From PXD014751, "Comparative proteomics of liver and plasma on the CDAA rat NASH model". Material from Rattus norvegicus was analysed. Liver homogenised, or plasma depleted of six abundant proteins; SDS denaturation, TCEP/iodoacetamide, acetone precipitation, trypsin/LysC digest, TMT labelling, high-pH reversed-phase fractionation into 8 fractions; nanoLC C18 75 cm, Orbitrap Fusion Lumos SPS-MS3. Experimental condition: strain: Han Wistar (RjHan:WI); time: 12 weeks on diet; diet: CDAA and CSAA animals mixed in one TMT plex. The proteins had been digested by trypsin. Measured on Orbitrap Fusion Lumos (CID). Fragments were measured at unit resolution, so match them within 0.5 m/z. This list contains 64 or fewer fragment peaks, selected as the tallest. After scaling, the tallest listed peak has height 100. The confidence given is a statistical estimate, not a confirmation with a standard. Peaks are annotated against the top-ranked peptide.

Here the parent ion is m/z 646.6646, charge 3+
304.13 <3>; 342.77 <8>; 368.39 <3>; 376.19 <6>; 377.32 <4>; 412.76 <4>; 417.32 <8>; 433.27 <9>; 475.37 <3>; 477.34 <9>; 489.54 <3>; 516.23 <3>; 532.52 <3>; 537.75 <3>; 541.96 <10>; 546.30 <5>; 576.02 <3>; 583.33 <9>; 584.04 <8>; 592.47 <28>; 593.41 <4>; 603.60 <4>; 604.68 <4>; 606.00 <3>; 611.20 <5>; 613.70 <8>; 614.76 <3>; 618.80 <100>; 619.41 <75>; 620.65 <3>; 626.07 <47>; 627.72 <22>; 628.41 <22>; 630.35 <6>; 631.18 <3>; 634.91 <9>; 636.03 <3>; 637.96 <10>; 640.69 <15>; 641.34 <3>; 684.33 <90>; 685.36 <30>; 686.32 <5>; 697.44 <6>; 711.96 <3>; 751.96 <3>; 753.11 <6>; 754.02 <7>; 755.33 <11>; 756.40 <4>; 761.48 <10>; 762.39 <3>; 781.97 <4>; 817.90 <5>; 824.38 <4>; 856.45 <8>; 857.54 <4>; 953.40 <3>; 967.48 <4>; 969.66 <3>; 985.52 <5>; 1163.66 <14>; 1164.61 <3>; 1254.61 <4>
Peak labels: y2 304.13; y3 417.32; y4 516.23; y6 684.33; y7 755.33; y8 856.45; y9 985.52; b6 824.38; b7 953.40; b8 2+ 541.96; b9 2+ 592.47; b10 1254.61; b10 2+ 627.72; b12 2+ 711.96; b13 2+ 761.48; b14 2+ 817.90; b9-H2O 2+ 583.33; b10-H2O 2+ 618.80; a3 or b7 2+ 477.34; parent-H2O 3+ 640.69; y6 isotope 685.36; y7 isotope 756.40; y8 isotope 857.54
Peptide: (+229.16)-FAGTM(+15.99)AEETAPAVLER (prob. 99%)
Calculated monoisotopic mass: 1936.9767 Da
Precursor error: -2.4 ppm
Explained intensity: 54%
Backbone bonds with an ion: 8 of 15
Organism: Rattus norvegicus
Peptide ends: one end was not made by the enzyme